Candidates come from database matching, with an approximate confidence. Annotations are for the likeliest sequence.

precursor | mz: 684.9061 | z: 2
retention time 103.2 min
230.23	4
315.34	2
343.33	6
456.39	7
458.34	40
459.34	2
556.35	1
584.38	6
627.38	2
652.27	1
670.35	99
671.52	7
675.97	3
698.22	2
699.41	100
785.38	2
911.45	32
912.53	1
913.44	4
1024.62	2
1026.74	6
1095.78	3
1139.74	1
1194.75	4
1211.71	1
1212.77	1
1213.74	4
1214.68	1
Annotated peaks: 458.34 -> y4, 670.35 -> y6 +PD, 913.44 -> y8 +QD, 1026.74 -> y9 +L, 343.33 -> b1 +[TMT6plex]-L, 456.39 -> b2 +L, 584.38 -> b3 +Q, 699.41 -> b4 +D, 911.45 -> b6 +PD, 1024.62 -> b7 +L, 1095.78 -> b8 +A, 1194.75 -> b9 +V, 315.34 -> a1, 675.97 -> precursor-H2O^2+, 459.34 -> y4 isotope, 912.53 -> b6 isotope
Top hit: [TMT6plex]-LLQDPDLAVR
Certainty: near certain, 99%
Elemental formula: C58[13C]4H106N15[15N]O18
Precursor error: +0.1 ppm
Protein: Cullin-associated NEDD8-dissociated protein 1 (PAPYR_1660, A0ABQ8UUC3)
Protein positions: 1085-1094
Species: Paratrimastix pyriformis
Neutral mass: 1367.798 Da
Stretches of unproven order: P5-D6

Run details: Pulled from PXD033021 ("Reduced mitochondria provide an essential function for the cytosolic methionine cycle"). Origin (species): Paratrimastix pyriformis. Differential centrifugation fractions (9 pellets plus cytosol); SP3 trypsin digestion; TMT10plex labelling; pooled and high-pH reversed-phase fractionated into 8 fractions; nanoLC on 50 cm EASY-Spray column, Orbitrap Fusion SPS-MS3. Conditions of this sample: material: cells; tmt channels: differential centrifugation subcellular fractions (LOPIT). The digestion used trypsin. The measurements used Orbitrap Fusion as the mass spectrometer and CID for fragmentation. Fragment tolerance: 0.5 m/z.